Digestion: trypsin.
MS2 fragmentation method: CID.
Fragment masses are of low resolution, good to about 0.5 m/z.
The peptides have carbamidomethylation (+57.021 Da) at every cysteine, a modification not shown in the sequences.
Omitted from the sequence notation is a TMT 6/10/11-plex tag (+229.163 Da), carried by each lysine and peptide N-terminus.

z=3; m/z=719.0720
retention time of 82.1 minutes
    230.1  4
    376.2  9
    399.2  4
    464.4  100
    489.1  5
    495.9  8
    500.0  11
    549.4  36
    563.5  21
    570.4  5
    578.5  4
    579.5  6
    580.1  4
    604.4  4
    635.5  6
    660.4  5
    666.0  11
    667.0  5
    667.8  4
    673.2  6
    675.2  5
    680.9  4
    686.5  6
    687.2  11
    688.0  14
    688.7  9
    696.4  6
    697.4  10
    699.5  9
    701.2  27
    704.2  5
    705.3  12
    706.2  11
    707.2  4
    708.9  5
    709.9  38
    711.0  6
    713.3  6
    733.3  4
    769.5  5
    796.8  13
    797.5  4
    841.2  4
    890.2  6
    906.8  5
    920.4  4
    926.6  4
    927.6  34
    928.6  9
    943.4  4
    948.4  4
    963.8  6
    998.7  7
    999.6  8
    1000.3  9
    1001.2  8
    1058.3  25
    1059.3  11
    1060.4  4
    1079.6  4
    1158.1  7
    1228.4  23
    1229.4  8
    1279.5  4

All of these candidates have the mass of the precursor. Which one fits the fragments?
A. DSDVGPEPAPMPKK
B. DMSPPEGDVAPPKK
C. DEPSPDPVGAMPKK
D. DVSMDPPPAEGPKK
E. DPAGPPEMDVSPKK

Result: B, DMSPPEGDVAPPKK.

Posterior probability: 0.99
Fragment matches: 376.2 y1; 464.4 y4++; 500.0 y5++; 549.4 y6++; 635.5 y8++; 660.4 b4; 796.8 y11++; 927.6 y4; 928.6 y4 M+1; 943.4 b7; 998.7 y5; 1058.3 b8; 1059.3 b8 M+1; 1228.4 b10; 1229.4 b10 M+1